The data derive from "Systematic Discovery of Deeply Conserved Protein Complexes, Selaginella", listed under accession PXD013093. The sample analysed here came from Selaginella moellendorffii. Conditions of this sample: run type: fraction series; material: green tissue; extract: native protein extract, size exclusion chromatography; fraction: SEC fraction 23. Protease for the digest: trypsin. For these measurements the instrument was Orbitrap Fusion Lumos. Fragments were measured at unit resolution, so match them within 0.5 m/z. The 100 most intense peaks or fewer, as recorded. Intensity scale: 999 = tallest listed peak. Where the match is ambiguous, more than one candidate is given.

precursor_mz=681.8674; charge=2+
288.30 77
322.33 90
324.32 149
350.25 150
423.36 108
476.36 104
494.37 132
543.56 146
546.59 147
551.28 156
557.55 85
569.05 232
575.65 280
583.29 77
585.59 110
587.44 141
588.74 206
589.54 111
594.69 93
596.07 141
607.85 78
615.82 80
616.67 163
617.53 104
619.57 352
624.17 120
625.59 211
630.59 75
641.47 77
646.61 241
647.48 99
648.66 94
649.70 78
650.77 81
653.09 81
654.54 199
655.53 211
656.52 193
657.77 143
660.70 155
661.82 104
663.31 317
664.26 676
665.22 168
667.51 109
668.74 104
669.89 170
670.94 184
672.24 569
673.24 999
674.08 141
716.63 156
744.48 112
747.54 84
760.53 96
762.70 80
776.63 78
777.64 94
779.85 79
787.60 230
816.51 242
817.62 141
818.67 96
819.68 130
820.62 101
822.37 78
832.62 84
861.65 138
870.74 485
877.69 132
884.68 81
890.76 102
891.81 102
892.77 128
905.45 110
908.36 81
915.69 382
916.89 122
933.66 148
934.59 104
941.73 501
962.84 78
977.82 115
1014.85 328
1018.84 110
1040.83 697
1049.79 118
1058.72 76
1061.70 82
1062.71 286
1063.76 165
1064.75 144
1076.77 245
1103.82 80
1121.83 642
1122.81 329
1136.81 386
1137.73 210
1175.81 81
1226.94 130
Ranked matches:
1. IQGSSDFAVLTPK 80%
2. LLSSTNQPDFLK 10%
The fragments do not clearly separate these candidates.
Annotation (top candidate):
mz,ion
557.55,y5
1121.83,y11
905.45,b9
673.24,parent-H2O++
1122.81,y11 iso1